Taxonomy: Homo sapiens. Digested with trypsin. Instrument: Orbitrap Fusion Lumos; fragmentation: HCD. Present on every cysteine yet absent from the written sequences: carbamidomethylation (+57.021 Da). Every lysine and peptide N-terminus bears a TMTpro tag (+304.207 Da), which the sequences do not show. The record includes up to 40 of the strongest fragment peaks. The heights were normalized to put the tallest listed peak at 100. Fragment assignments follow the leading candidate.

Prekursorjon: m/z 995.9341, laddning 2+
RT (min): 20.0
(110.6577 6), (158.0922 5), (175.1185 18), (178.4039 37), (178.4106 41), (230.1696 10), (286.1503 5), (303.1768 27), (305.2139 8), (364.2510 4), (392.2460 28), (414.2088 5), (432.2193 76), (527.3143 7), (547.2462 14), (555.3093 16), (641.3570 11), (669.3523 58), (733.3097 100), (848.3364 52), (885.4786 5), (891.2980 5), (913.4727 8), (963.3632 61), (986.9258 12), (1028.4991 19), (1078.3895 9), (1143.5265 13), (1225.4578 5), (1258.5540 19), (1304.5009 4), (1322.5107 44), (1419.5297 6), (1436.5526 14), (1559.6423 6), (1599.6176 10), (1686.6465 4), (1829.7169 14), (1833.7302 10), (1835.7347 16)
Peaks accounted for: 175.12 -> y1, 303.18 -> y3, 432.22 -> y4, 547.25 -> y5, 733.31 -> y7, 848.34 -> y8, 963.36 -> y9, 1078.39 -> y10, 1225.46 -> y11, 1322.51 -> y12, 1436.55 -> y13, 1599.62 -> y14, 392.25 -> b1, 555.31 -> b2, 669.35 -> b3, 913.47 -> b5, 1028.50 -> b6, 1143.53 -> b7, 1258.55 -> b8, 1559.64 -> b11, 158.09 -> y1-NH3, 286.15 -> y3-NH3, 414.21 -> y4-H2O, 1304.50 -> y12-H2O, 1419.53 -> y13-NH3, 364.25 -> a1, 527.31 -> a2, 641.36 -> a3, 885.48 -> a5, 986.93 -> p-H2O 2+, 305.21 -> tag ion
Putative peptide: SYNPFDDDGEDEGAR
Chance of being right: 99%
Close rivals: none close
PTMs: only the fixed ones
Elemental formula: C77[13C]7H120N20[15N]2O34
Monoisotopic mass: 1989.8513 Da
Error: +1.2 ppm
Share of listed intensity explained: 82%
From protein: Synaptosomal-associated protein 29 (SNAP29, O95721)
Position in protein: 7-21
Organism: Homo sapiens
Measured neutral mass: 1989.854 Da